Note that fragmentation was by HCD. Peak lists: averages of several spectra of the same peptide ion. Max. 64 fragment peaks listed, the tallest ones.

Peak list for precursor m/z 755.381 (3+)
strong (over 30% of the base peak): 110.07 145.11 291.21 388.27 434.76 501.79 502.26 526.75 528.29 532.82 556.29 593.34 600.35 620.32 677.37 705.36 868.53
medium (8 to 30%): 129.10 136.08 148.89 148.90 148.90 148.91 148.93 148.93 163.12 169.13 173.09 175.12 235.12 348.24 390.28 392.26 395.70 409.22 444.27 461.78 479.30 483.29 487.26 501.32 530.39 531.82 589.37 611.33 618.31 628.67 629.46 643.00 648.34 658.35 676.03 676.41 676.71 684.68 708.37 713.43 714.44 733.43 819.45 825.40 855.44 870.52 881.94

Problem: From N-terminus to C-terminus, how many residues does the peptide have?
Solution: The peptide has 15 residues.

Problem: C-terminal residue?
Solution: Lysine, written K.

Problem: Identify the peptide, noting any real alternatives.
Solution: (itraq4)-EIDLK(itraq4)DYEDFDNSTK(itraq4)
Reliability: 0.99
Runners-up: none

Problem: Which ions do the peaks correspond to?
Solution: {"imm(Y)": 136.08, "tag ion": 145.11, "y1+": 291.21, "y2+": 392.26, "b5++": 444.27, "y3+": 479.30, "int DLK(itraq4)": 501.32, "b6++": 501.79, "b3+": 502.26, "y4+": 593.34, "b9++": 705.36, "y5+": 708.37, "y11++": 825.40, "y6+": 855.44, "b5-NH3+": 870.52, "y12++": 881.94}